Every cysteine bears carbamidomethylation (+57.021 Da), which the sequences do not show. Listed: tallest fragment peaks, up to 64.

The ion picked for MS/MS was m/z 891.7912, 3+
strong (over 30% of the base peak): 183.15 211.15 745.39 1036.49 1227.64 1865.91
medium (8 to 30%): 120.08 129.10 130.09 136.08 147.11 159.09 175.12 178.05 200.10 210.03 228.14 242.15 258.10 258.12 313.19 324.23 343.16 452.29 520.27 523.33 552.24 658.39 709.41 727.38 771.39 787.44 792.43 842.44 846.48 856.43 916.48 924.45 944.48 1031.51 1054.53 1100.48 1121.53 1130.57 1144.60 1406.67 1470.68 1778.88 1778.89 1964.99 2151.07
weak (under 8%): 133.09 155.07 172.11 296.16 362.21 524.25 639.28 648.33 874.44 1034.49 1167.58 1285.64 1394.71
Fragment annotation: 147.11 [y1 +K]; 362.21 [y4 +GSA]; 520.27 [y6 +GT]; 296.16 [y7^2 +A]; 648.33 [y8 +G]; 745.39 [y9 +P]; 944.48 [y11 +AQ]; 1031.51 [y12 +S]; 1130.57 [y13 +V]; 1227.64 [y14 +P]; 1778.88 [y19]; 1865.91 [y20 +S]; 1964.99 [y21 +V]; 2151.07 [y22 +W]; 211.15 [b2 +PL]; 324.23 [b3 +L]; 452.29 [b4 +Q]; 523.33 [b5 +A]; 709.41 [b6 +W]; 129.10 [y1-H2O]; 130.09 [y1-NH3]; 727.38 [y9-H2O]; 856.43 [y10-NH3]; 924.45 [y20-H2O^2]; 183.15 [a2]; 172.11 [int. QA-CO]; 200.10 [int. QA]; 242.15 [int. LQ]; 258.12 [int. AW]; 313.19 [int. LQA]; 552.24 [int. PSETH]; 159.09 [imm(W)]
Best hit: PLLQAWVSPSETHPVSAQPGAGTGSAK (near certain)
Share of listed intensity explained: 63%
Backbone bonds with an ion: 17 of 26
Protein's organism: Homo sapiens
Order not fixed by the main ion series: P1-L2, P9-H13, A17-Q18, G22-T23, G24-A26

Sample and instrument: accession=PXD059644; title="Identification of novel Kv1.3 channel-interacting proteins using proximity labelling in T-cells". Source organism: Homo sapiens. Sample conditions: strain: Jurkat clone E6-1; material: cells; medium: RPMI-1640 with 10% FBS. The protease used was trypsin. The mass spectrometer was Q Exactive. The peak lists were processed by MaxQuant, which moves fragments of known charge to their 1+ m/z.